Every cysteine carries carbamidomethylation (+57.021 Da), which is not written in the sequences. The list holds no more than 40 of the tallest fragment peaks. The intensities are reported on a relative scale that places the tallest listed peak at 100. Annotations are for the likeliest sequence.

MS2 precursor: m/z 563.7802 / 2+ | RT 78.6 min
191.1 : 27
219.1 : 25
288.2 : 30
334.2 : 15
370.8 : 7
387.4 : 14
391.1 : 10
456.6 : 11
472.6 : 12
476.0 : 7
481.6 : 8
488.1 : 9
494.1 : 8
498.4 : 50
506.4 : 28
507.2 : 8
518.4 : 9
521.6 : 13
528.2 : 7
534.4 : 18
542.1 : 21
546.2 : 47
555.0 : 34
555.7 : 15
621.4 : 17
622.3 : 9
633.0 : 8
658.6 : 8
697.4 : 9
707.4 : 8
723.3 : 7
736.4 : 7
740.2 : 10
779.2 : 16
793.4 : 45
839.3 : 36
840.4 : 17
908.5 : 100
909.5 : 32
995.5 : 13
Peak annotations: {"908.5": "y_8", "498.4": "b_9(2+)", "793.4": "y_7", "839.3": "b_8", "555.0": "precursor-H2O(2+)", "909.5": "y_8+i", "288.2": "y_2", "191.1": "a_2", "219.1": "b_2", "534.4": "y_4", "621.4": "y_5", "840.4": "b_8+i", "334.2": "b_3", "995.5": "b_9", "740.2": "b_7", "391.1": "b_4", "723.3": "b_7-NH3", "736.4": "y_6", "528.2": "y_9(2+)"}
Matches: {"AFDGDSFVRL": "99%"}
Modifications: none | Molecular formula: C51H75N13O16 | Calculated mass: 1125.5455 Da | Error: +0.3 ppm | Matched intensity: 64% | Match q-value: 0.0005 | From protein: IgGFc-binding protein (FCGBP, Q9Y6R7) | Organism: Homo sapiens | Observed mass: 1125.546 Da

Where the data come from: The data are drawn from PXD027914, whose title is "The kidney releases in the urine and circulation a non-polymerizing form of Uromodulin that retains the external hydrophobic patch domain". Species sampled: Homo sapiens. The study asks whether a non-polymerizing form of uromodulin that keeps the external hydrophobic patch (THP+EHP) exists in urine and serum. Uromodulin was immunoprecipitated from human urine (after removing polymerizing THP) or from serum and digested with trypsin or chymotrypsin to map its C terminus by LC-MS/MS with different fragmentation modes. Immunoprecipitation with anti-THP+EHP antibody; urea denaturation, TCEP reduction, chloroacetamide alkylation, PNGase F deglycosylation, trypsin/LysC or chymotrypsin digestion, C18 cleanup; Orbitrap Fusion Lumos (CID or EThcD) or Exploris 480 with FAIMS. The sample: method: Orbitrap Fusion Lumos, chymotrypsin digest, CID. Cleaved with chymotrypsin. Spectra were acquired by CID fragmentation. Fragment masses are of low resolution, good to about 0.5 m/z.